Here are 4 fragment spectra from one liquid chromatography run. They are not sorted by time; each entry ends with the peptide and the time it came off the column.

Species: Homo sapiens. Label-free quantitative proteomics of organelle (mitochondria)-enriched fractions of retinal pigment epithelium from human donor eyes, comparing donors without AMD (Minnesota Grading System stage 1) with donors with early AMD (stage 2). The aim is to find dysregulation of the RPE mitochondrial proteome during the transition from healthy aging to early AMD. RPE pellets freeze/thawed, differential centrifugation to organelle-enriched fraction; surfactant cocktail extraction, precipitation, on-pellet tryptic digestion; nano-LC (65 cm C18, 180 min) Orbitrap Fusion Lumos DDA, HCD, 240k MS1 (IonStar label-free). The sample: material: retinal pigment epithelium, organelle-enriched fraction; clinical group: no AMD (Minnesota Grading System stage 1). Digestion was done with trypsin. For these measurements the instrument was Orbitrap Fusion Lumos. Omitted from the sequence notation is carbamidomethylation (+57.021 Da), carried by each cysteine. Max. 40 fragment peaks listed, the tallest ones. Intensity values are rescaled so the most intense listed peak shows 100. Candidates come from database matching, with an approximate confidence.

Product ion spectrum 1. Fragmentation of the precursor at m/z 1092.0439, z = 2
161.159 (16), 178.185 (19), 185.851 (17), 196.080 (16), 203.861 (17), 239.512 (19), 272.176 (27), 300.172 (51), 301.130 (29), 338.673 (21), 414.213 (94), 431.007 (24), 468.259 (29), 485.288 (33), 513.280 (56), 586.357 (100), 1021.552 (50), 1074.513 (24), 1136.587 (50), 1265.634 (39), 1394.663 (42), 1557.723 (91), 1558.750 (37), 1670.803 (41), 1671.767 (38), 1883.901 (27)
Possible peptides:
  IWNVIYEEN(deam)CFKPQTIK: 99%
Ions assigned: 272.176 a2, 300.172 b2, 301.130 internal WN, 414.213 b3, 485.288 a4, 513.280 b4, 586.357 y5, 1021.552 y8, 1136.587 y9, 1265.634 y10, 1394.663 y11, 1557.723 y12, 1670.803 y13, 1883.901 y15
tR = 90.5 min

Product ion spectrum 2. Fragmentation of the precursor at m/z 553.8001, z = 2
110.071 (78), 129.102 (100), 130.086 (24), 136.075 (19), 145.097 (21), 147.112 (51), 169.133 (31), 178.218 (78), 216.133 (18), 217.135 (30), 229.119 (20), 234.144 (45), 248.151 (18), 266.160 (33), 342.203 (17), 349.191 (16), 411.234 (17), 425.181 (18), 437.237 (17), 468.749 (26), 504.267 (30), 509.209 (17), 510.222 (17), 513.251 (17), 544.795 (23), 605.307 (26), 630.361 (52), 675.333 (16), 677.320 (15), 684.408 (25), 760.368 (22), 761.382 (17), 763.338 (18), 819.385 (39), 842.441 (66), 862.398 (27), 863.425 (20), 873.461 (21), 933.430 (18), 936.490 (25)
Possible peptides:
  VADHSLHLSK: 99%
Ions assigned: 110.071 immonium H, 129.102 y1-H2O, 130.086 y1-NH3, 147.112 y1, 216.133 y2-H2O, 234.144 y2, 411.234 y7^2+, 437.237 b8^2+, 468.749 y8^2+, 504.267 y9^2+, 510.222 b5, 544.795 prec-H2O^2+, 605.307 b6-H2O, 684.408 y6, 760.368 b7, 873.461 b8, 936.490 y8
tR = 29.7 min

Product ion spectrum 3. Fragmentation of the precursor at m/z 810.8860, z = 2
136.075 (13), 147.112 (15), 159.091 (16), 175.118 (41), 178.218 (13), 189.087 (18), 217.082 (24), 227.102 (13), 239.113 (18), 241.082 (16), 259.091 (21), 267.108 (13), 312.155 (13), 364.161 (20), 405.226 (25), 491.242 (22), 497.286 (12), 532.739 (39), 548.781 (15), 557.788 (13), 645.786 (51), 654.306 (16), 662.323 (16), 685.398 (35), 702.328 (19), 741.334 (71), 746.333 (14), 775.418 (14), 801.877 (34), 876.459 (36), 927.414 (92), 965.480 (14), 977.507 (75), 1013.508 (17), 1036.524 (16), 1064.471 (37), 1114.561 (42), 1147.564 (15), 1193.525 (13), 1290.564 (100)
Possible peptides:
  EEFTHTTLAADVMR: 99%
Ions assigned: 175.118 y1, 241.082 b2-H2O, 259.091 b2, 405.226 y3, 548.781 y10-H2O^2+, 557.788 y10^2+, 662.323 y6, 775.418 y7, 801.877 prec-H2O^2+, 876.459 y8, 977.507 y9, 1114.561 y10
tR = 59.0 min

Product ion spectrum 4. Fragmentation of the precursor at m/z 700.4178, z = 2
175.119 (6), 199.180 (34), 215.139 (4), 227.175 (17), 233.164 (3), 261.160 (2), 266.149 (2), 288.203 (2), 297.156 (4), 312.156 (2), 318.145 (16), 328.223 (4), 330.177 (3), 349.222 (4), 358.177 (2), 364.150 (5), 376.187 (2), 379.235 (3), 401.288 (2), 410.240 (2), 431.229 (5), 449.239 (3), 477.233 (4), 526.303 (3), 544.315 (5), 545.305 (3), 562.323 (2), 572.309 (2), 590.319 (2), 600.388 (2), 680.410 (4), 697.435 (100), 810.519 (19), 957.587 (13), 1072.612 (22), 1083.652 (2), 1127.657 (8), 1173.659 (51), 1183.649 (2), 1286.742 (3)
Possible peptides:
  LLTS(fo)FLPAQLLR: 90%
Ions assigned: 175.119 y1, 199.180 a2, 215.139 internal LT, 227.175 b2, 233.164 internal FL-CO, 261.160 internal FL, 288.203 y2, 297.156 internal PAQ, 328.223 b3, 349.222 y6^2+, 358.177 internal S(fo)FL-H2O, 364.150 internal TS(fo)F, 376.187 internal S(fo)FL, 401.288 y3, 410.240 internal LPAQ, 477.233 internal LTS(fo)F, 562.323 a5, 572.309 b5-H2O, 590.319 b5, 600.388 y5, 680.410 y6-NH3, 697.435 y6, 810.519 y7, 957.587 y8, 1072.612 y9, 1173.659 y10, 1286.742 y11
tR = 140.3 min